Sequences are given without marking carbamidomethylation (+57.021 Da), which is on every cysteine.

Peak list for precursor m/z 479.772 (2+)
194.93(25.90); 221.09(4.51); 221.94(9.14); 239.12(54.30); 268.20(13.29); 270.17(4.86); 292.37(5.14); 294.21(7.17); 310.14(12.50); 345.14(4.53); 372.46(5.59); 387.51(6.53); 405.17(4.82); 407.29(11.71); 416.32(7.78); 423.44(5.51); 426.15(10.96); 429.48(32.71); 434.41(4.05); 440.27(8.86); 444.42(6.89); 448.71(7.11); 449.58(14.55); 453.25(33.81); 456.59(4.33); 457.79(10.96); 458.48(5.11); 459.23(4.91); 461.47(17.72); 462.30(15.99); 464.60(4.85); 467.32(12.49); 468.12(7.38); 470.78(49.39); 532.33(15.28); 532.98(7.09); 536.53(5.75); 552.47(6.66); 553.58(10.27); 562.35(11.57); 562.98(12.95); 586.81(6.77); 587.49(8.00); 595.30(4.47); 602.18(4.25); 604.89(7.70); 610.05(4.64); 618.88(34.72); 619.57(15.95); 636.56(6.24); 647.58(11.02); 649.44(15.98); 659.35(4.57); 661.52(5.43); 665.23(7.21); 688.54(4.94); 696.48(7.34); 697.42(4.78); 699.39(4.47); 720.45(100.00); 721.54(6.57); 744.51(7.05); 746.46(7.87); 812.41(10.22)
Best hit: THALELFK
Estimated confidence: almost certain
Other contenders: nothing close
Chemical formula: C45H71N11O12
Calculated monoisotopic mass: 957.5284 Da
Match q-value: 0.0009
Ions assigned: y2 (294.21), y3 (407.29), y5 (649.44), y6 (720.45), y7++ (429.48), b2 (239.12), b3 (310.14), b7 (812.41), b2-H2O (221.09), b4-H2O (405.17), parent-H2O++ (470.78), y6 isotope (721.54)

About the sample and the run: The sample: organism: Thraustochytrium sp; strain: ATCC 26185; material: cells; treatment: NaCl 0 g/L. Protease for the digest: trypsin. The technique used to fragment the peptides was CID. Fragment masses are of low resolution, good to about 0.5 m/z.